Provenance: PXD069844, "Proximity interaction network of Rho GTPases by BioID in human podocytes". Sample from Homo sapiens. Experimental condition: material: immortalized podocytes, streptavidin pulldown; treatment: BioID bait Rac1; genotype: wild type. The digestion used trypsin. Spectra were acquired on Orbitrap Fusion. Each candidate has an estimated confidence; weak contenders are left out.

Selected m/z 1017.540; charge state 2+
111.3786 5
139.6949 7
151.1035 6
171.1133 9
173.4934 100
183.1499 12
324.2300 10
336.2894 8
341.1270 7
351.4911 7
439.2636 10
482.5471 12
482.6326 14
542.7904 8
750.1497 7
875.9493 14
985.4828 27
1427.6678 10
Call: AVLPLLDAQQPC[Carboxymethyl]YLLYR
Conf.: fairly high, 90%
PTMs: carboxymethylation on C12
Elemental formula: C94H148N22O26S
Intensity explained: 26%
Bond coverage: 4 of 16
Fragment annotation:
171.1133  b2
324.2300  internal LPL
875.9493  y14(2+)
985.4828  y7
1427.6678  y11